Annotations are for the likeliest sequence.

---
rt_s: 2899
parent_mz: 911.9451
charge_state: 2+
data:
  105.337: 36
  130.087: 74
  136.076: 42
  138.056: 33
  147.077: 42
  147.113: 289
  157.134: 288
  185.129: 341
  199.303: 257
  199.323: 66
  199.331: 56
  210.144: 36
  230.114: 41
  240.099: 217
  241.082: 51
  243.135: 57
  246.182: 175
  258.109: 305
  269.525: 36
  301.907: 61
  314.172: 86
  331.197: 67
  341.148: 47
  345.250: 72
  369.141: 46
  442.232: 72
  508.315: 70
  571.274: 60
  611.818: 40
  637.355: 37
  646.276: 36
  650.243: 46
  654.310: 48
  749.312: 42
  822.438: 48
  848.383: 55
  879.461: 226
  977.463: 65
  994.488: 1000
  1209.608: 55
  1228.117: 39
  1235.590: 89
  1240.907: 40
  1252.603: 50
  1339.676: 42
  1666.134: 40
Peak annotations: 147.11 y1 +K, 246.18 y2 +V, 345.25 y3 +V, 508.32 y4 +Y, 637.36 y5 +E, 822.44 y7 +GQ, 879.46 y8 +G, 994.49 y9 +D, 185.13 b2 +AL, 314.17 b3 +E, 442.23 b4 +Q, 571.27 b5 +E, 130.09 y1-NH3, 977.46 y9-NH3, 1235.59 y11-NH3, 654.31 b6-H2O, 157.13 a2, 230.11 internal EQ-CO, 240.10 internal EQ-H2O, 243.14 internal LE, 258.11 internal EQ, 136.08 Imm-Y
Sequence: ALEQETR(+0.98)DGGQEYVVK (confident)
Elemental formula: C77H123N21O30 | Calculated mass: 1821.8745 Da | Backbone bonds with an ion: 12 of 15 | Protein: Periplakin (PPL, O60437) | Residues: 980-995 | Taxon: Homo sapiens | Neutral mass: 1821.876 Da

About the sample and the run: The sample is from Homo sapiens. Sample conditions: material: saliva; clinical group: healthy; fraction: 1. The proteins underwent trypsin digestion. How were the ions fragmented? By HCD.